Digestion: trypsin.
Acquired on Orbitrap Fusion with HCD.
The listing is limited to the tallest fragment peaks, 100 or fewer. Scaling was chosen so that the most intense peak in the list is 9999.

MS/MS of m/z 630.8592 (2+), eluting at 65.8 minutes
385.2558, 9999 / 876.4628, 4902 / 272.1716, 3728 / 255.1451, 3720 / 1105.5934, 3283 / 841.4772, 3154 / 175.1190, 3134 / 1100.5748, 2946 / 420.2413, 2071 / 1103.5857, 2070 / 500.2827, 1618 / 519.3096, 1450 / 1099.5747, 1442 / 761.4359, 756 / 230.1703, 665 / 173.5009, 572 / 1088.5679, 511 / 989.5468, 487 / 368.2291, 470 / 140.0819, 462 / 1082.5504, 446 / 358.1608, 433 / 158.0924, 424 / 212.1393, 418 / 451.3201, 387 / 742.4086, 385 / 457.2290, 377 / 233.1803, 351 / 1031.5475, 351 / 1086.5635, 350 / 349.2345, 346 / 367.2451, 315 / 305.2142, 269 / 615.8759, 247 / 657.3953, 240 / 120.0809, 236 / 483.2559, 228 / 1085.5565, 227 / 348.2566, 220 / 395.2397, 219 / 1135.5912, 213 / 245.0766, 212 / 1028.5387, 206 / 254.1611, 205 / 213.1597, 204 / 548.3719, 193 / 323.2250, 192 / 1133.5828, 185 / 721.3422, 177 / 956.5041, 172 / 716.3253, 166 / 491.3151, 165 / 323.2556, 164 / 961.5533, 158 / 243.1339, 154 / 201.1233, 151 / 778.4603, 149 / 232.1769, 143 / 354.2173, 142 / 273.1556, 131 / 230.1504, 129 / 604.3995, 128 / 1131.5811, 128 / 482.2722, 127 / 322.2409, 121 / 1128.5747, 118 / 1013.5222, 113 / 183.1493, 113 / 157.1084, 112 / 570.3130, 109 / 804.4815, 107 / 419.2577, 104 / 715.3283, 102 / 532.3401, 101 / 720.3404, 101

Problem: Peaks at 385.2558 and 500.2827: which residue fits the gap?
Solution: Measured gap 115.0269 versus residue mass 115.0269: a match to aspartate (D).

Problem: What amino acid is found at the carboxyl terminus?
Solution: Arginine, R.

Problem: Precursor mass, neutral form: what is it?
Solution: 1259.704 Da [(m/z − 1.00728) × 2].

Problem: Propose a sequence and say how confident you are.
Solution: (+304.21)-DVLEDIPR
Probability correct: 0.99
Other contenders: none close

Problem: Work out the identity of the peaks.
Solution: y1 = 175.1190 | y2 = 272.1716 | y3 = 385.2558 | y4 = 500.2827 | y6 = 742.4086 | y7 = 841.4772 | b1 = 420.2413 | b2 = 519.3096 | b4 = 761.4359 | b5 = 876.4628 | b6 = 989.5468 | y1-H2O = 157.1084 | y1-NH3 = 158.0924 | y2-H2O = 254.1611 | y2-NH3 = 255.1451 | y3-H2O = 367.2451 | y3-NH3 = 368.2291 | y4-H2O = 482.2722 | y4-NH3 = 483.2559 | a2 = 491.3151 | a3 = 604.3995 | a6 = 961.5533 | internal-VL = 213.1597 | internal-LE = 243.1339 | internal-ED = 245.0766 | internal-LED = 358.1608 | internal-VLED = 457.2290 | whole tag = 305.2142

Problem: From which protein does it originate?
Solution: Microtubule-associated protein 2 (Map2, P15146), residues 296 to 303.

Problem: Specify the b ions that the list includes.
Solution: b1, b2, b4, b5 and b6.

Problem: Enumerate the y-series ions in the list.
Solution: y1, y2, y3, y4, y6 and y7.